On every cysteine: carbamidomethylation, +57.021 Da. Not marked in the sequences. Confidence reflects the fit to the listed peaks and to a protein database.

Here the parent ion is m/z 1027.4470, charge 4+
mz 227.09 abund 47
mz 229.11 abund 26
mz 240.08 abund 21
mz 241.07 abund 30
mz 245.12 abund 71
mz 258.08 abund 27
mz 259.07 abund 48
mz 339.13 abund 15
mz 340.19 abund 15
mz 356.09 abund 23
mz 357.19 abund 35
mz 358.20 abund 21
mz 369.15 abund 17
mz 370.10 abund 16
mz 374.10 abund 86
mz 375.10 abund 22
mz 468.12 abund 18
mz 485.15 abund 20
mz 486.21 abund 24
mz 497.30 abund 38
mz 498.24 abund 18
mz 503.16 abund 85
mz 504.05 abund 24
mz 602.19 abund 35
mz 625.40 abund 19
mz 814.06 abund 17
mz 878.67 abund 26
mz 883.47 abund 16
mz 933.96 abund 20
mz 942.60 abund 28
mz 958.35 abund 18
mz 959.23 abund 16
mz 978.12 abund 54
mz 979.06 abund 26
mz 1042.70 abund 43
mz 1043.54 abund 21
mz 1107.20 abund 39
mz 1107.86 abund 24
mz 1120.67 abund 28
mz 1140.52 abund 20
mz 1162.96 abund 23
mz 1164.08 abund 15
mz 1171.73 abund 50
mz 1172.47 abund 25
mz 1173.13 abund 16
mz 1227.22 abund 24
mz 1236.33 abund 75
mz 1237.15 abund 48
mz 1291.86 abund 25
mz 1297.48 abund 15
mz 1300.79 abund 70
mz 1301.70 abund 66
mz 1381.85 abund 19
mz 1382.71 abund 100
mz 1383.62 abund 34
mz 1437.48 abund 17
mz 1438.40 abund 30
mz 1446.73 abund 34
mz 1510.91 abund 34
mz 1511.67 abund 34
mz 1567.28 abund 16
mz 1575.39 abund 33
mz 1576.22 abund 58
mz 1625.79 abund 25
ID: [Acetyl]-SDEEVEQVEEQYEEEEEAQEEEEVQEEEKPRPK
P(correct): 0.99
PTMs: acetylation on the N-terminus | Chemical formula: C169H256N42O77 | Calculated mass: 4105.7407 Da | Mass error: +4.4 ppm | Matched intensity: 49% | Bonds covered: 19 of 32 | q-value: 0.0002 | Protein match: Isoform 4 of Troponin T, fast skeletal muscle (TNNT3, P45378-4) | Protein positions: 2-34 | Protein's organism: Homo sapiens | Stretches of unproven order: S1-D2, E6-V8, E10-Y12, E21-V24, Q25-E26, P30-K33
Identified fragments:
y4: 497.30
y5: 625.40
y7: 883.47
y9: 1140.52
y13^2: 814.06
y14^2: 878.67
y15^2: 942.60
y16^2: 978.12
y17^2: 1042.70
y18^2: 1107.20
y19^2: 1171.73
y20^2: 1236.33
y21^2: 1300.79
y24^2: 1510.91
y25^2: 1575.39
b2: 245.12
b3: 374.10
b4: 503.16
b5: 602.19
b8: 958.35
y20-18^2: 1227.22
b3-18: 356.09
b4-18: 485.15
b2-18 or y2-17: 227.09
b3 isotope: 375.10
b4 isotope: 504.05

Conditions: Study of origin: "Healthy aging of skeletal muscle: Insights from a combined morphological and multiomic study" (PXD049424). Sample from Homo sapiens. The proteins were cleaved with trypsin. Run on Orbitrap Fusion Lumos, fragmented with HCD. Fragments were measured at unit resolution, so match them within 0.5 m/z.